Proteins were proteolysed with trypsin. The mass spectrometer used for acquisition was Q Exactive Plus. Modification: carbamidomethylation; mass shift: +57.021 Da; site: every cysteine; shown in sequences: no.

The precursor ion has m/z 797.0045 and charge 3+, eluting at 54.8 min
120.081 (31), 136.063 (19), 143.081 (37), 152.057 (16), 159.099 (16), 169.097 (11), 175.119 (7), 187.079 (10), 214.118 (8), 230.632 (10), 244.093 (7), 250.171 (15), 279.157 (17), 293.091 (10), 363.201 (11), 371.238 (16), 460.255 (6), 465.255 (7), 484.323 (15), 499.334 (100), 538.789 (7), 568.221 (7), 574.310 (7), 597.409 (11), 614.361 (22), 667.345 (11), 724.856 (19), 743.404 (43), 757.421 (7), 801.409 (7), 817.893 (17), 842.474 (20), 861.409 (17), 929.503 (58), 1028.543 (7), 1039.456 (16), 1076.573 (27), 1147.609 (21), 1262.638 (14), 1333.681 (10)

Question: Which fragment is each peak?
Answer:
499.334  y4
250.171  y4++
614.361  y5 +D
743.404  y6 +E
842.474  y7 +V
929.503  y8 +S
465.255  y8++
1076.573  y9 +F
538.789  y9++
1147.609  y10 +A
574.310  y10++
1262.638  y11 +D
1333.681  y12 +A
667.345  y12++
724.856  y13++ +D
817.893  y14++ +W
861.409  y15++ +S
143.081  b2 +AA
214.118  b3 +A
363.201  y6-H2O++
1039.456  y19-H3PO4++
244.093  int(AGD)
120.081  imm. F

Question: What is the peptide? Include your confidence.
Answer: AAAGDS[+79.9663]DSWDADAFSVEDPVRK
Probability correct: 0.95
Other contenders: -

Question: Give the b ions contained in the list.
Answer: b2 and b3.

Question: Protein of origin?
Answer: Eukaryotic translation initiation factor 3 subunit J (EIF3J, O75822), residues 6 to 27.

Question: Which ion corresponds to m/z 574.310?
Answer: Ion: y10++. m/z: 574.310. Corresponds to the last 10 residues (AFSVEDPVRK), charge 2+.